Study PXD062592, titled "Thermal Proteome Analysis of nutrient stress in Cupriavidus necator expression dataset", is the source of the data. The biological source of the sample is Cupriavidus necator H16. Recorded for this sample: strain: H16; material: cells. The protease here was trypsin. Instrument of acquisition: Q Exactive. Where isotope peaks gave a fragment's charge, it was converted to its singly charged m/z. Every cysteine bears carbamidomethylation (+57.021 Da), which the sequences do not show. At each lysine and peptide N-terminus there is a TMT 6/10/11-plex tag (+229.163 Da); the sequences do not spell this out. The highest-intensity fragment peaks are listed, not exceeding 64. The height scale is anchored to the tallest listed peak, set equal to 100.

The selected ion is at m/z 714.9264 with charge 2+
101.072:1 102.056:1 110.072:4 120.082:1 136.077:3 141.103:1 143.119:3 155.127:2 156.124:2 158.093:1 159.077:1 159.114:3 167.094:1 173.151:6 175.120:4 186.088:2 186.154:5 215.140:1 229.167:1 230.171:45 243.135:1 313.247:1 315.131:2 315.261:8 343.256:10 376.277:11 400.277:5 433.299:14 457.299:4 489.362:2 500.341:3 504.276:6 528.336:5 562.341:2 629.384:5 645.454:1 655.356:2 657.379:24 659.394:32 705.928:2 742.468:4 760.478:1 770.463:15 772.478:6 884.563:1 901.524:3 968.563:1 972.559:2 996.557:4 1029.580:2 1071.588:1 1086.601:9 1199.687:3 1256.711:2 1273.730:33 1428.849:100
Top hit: LGGAELPEGK - 99%
Modified residues: only the fixed ones; Error: -0.5 ppm; Intensity explained: 77%; Cleavages seen: 9 of 9; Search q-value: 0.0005; Species: Cupriavidus necator
Peak labels: 376.277 -> y1+, 433.299 -> y2+, 562.341 -> y3+, 659.394 -> y4+, 772.478 -> y5+, 901.524 -> y6+, 972.559 -> y7+, 1029.580 -> y8+, 1086.601 -> y9+, 343.256 -> b1+, 400.277 -> b2+, 457.299 -> b3+, 528.336 -> b4+, 657.379 -> b5+, 770.463 -> b6+, 996.557 -> b8+, 315.261 -> a1+, 500.341 -> a4+, 629.384 -> a5+, 742.468 -> a6+, 968.563 -> a8+, 705.928 -> p-H2O++, 1428.849 -> p+, 186.088 -> internal-GGA, 315.131 -> internal-GGAE, 102.056 -> imm(E), 230.171 -> intact tag